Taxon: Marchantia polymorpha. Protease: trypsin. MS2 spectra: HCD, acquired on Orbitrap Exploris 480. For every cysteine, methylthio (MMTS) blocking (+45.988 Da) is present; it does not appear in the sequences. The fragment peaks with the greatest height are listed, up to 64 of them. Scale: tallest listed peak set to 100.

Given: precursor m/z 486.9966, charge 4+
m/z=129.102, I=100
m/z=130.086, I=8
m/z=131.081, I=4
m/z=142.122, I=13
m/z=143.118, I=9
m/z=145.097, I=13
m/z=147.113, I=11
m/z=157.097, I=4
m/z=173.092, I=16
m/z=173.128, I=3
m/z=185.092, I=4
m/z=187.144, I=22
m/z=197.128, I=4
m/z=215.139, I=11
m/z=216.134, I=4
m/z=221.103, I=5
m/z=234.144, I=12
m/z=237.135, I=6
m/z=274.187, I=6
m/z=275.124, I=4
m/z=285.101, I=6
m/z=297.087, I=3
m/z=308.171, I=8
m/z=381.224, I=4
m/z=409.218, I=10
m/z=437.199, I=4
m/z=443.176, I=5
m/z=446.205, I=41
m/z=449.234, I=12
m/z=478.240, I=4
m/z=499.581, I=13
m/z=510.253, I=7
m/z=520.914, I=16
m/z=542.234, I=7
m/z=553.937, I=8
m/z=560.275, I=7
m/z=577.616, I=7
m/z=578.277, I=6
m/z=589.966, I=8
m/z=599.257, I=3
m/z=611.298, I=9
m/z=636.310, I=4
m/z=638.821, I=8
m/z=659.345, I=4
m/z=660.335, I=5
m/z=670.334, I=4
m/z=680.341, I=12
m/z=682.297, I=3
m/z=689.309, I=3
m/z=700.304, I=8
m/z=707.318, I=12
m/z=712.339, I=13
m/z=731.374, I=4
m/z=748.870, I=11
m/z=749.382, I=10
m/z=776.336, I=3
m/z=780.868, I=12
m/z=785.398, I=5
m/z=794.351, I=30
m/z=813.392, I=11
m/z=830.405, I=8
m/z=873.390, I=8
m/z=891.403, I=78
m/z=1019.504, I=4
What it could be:
1. ITAVHM(+15.99)SGLKPSEESQSK: very strong
Chemical formula: C81H137N23O30S
Monoisotopic mass: 1943.9622 Da
Precursor mass error: -2.5 ppm
Share of listed intensity explained: 81%
Backbone bonds with an ion: 15 of 17
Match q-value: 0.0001
Protein's organism: Marchantia polymorpha
Measured neutral mass: 1943.957 Da
Residues the ladder does not order: S7-G8, S15-Q16
Ion assignments:
129.102 y1-H2O
130.086 y1-NH3
147.113 y1
157.097 internal-PS-CO
173.092 y3-NH3++
185.092 internal-PS
187.144 a2
197.128 b2-H2O
215.139 b2
216.134 y2-H2O
234.144 y2
237.135 internal-VH
285.101 internal-HM(+15.99)
308.171 internal-AVH
409.218 internal-TAVH
437.199 y8-H2O++
443.176 internal-PSEE
446.205 y8++
449.234 y4
499.581 b14+++
510.253 y9++
520.914 y14+++
553.937 y15+++
577.616 y16+++
578.277 y5
611.298 y17+++
638.821 y12++
680.341 y13-CH4SO++
689.309 y6-H2O
707.318 y6
712.339 y13++
748.870 b14++
776.336 y7-H2O
780.868 y14++
785.398 a8
794.351 y7
813.392 b8
830.405 y15++
873.390 y8-H2O
891.403 y8
1019.504 y9